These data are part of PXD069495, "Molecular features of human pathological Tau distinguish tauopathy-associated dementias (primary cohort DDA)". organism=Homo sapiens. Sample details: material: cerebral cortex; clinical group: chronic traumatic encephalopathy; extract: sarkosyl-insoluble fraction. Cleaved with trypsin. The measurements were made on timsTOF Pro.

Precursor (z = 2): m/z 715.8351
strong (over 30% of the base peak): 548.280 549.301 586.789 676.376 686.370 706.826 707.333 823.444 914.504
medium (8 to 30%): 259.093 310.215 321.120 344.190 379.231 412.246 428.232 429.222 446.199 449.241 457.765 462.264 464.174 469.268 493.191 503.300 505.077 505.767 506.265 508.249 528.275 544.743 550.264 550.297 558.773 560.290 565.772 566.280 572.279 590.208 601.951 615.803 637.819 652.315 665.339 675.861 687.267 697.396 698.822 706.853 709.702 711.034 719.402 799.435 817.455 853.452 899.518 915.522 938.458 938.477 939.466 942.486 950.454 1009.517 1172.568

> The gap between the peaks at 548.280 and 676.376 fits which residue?
It works out to 128.096, which fits lysine (K) (residue mass 128.095).

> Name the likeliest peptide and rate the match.
EEYADFKPFER (0.99)

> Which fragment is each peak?
259.093 = b_2, 493.191 = b_4, 548.280 = y_4, 586.789 = y_9 2+, 590.208 = b_5-H2O, 676.376 = y_5, 706.826 = parent-H2O 2+, 707.333 = parent-H2O 2+ isotope, 823.444 = y_6, 938.477 = y_7, 1009.517 = y_8, 1172.568 = y_9

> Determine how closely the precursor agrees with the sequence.
The deviation from the calculated m/z of 715.8330 is +3.0 ppm.